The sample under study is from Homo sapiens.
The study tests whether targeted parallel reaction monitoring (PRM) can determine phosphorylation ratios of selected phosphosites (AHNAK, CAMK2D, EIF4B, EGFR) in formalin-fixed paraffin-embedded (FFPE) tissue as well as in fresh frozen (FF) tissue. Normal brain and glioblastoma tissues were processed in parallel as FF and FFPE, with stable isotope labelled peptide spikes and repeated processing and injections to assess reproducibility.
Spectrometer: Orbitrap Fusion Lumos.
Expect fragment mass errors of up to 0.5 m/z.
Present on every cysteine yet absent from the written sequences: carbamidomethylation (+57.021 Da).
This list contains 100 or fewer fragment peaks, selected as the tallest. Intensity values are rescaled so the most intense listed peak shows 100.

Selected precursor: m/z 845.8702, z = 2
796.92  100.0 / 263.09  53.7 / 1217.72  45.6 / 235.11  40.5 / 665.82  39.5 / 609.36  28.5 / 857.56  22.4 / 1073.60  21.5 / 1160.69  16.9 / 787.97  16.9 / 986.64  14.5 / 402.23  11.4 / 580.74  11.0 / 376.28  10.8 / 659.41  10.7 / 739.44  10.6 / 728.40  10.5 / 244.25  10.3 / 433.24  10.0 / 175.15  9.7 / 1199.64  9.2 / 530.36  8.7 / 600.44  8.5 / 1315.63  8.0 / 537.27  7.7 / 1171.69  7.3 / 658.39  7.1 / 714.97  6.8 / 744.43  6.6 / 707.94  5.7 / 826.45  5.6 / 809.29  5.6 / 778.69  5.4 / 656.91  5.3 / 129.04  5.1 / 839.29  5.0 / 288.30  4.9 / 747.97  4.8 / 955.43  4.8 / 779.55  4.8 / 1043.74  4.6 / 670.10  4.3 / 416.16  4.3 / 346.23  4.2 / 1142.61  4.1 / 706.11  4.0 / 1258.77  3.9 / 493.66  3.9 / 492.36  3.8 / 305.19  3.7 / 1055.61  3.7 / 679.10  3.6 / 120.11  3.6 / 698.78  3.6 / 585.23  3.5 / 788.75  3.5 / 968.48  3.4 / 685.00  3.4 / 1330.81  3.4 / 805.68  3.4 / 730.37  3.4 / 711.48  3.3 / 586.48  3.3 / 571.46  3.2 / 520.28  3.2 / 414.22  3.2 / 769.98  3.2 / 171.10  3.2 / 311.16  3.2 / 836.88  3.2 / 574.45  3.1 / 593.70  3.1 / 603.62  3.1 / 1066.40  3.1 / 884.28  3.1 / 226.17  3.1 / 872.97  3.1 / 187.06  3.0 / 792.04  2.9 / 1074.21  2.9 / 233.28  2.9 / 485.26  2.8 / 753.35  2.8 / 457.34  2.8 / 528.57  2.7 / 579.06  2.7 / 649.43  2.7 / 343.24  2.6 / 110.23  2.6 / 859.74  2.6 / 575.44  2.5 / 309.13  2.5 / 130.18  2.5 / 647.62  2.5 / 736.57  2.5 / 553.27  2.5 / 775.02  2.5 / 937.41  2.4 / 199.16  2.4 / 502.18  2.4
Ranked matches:
1. DFLGSSEES[+79.9663]EKNLR (prob. 99%)
Modified residues: phosphorylation on S9 | Elemental formula: C67H108N19O30P | Calculated monoisotopic mass: 1689.7247 Da | From protein: Lethal(2) giant larvae protein homolog 1 (LLGL1, Q15334) | Measured neutral mass: 1689.726 Da | Order taken from the database: D1-F2, S6-E7
Matched peaks: {"120.11": "immonium F", "175.15": "y1", "235.11": "a2", "263.09": "b2", "288.30": "y2", "376.28": "b3", "402.23": "y3", "433.24": "b4", "492.36": "a5", "502.18": "b5-H2O", "520.28": "b5", "530.36": "y4", "580.74": "y10-H3PO4(2+)", "609.36": "y11-H3PO4(2+)", "659.41": "y5", "665.82": "y12-H3PO4(2+)", "728.40": "y6-H3PO4", "739.44": "y13-H3PO4(2+)", "796.92": "prec-H3PO4(2+)", "826.45": "y6", "857.56": "y7-H3PO4", "937.41": "y7-H2O", "955.43": "y7", "986.64": "y8-H3PO4", "1066.40": "y8-H2O", "1073.60": "y9-H3PO4", "1160.69": "y10-H3PO4", "1217.72": "y11-H3PO4", "1315.63": "y11", "1330.81": "y12-H3PO4"}